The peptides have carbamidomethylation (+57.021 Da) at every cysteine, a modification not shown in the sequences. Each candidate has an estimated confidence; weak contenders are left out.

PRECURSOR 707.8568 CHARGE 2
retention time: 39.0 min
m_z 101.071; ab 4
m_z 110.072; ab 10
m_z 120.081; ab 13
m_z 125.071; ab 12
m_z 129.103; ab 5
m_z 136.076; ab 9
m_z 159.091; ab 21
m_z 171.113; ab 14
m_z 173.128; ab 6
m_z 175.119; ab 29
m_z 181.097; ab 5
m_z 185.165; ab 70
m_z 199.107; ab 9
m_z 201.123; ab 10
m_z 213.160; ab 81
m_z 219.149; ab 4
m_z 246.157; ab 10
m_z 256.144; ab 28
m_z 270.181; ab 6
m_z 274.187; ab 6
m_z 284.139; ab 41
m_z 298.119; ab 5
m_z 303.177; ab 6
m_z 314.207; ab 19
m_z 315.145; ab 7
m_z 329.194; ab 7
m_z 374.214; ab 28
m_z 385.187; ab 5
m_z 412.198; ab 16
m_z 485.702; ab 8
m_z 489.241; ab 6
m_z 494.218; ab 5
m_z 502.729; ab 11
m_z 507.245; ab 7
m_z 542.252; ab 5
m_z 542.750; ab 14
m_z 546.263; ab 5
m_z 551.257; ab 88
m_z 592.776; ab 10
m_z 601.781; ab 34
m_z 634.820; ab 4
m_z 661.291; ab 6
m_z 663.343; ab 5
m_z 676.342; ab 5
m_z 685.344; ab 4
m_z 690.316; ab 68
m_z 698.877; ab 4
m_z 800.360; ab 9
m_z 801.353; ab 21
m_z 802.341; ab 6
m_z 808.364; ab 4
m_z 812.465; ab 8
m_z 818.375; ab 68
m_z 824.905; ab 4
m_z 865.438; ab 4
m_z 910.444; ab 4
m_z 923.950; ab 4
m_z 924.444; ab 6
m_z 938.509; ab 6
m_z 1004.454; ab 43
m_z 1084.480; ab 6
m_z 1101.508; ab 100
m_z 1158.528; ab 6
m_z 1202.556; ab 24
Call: LVTPWQSNDAQR - 0.99
Molecular formula: C61H95N19O20
Calculated monoisotopic mass: 1413.7001 Da
Cleavages seen: 9 of 11
Taxon: Frankia alni
Neutral mass: 1413.699 Da
Order taken from the database: L1-V2, S7-N8
Peak annotations:
Q immonium 101.07
W immonium 159.09
internal TP-CO 171.11
internal VT-CO 173.13
y1 175.12
internal TP-H2O 181.10
a2 185.17
internal TP 199.11
internal VT 201.12
b2 213.16
internal PW-CO 256.14
internal PW 284.14
y2 303.18
b3 314.21
internal WQ 315.15
y3 374.21
internal TPW 385.19
internal PWQ 412.20
y4 489.24
y8-NH3^2+ 494.22
y8^2+ 502.73
y9-H2O^2+ 542.25
y9^2+ 551.26
y10-H2O^2+ 592.78
y10^2+ 601.78
y6 690.32
y7-H2O 800.36
y7-NH3 801.35
y7 818.38
y8 1004.45
y9-NH3 1084.48
y9 1101.51
y10 1202.56

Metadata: The sample was obtained from Frankia alni ACN14a. Experimental condition: strain: ACN14a. Protein digestion was performed with trypsin. MS instrument: Q Exactive.